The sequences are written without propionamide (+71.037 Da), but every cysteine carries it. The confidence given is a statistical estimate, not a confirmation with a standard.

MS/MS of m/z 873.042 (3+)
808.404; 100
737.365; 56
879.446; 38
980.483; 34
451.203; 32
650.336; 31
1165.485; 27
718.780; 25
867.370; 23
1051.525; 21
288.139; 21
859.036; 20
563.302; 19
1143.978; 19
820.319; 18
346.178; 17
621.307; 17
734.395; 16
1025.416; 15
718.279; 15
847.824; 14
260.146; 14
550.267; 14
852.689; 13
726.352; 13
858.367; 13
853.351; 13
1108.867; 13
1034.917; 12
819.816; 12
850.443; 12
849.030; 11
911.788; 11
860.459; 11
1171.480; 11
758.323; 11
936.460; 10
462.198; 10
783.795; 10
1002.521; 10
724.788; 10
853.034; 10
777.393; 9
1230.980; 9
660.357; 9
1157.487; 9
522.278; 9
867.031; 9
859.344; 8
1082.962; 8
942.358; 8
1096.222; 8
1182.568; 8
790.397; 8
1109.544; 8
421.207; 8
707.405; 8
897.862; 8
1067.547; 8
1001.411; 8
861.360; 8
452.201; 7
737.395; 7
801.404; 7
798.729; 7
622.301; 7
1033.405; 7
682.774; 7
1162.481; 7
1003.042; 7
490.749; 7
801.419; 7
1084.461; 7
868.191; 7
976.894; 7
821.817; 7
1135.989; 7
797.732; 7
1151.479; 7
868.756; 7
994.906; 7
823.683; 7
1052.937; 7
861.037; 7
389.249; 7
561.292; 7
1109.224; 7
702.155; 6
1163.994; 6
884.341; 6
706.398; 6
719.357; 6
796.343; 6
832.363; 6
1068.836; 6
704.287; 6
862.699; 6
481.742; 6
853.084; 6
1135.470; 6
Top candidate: LCYVALDFEQEMATAASSSSLEK with an iron(III) ion in place of three protons (+52.911 Da) (unlocalised) 90%
Neutral mass: 2616.104 Da
Assigned peaks:
563.30  y5+
650.34  y6+
737.37  y7+
808.40  y8+
879.45  y9+
980.48  y10+
490.75  y10++
1051.53  y11+
1182.57  y12+
682.77  y13++
942.36  y17++
1165.49  y21++
288.14  b2+
451.20  b3+
550.27  b4+
621.31  b5+
734.40  b6+
719.36  y7-H2O+
790.40  y8-H2O+
481.74  y10-H2O++
1025.42  y19-H2O++
260.15  a2+
522.28  a4+
706.40  a6+
867.03  precursor-H2O+++
867.37  precursor-NH3+++

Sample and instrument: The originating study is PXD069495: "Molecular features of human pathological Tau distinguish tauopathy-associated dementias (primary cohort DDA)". The sample material stems from Homo sapiens. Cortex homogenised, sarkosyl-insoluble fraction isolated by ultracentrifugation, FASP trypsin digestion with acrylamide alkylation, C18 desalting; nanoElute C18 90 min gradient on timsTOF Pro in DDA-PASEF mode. Experimental condition: material: cerebral cortex; clinical group: chronic traumatic encephalopathy; extract: sarkosyl-insoluble fraction. The protease used was trypsin. Spectra from timsTOF Pro.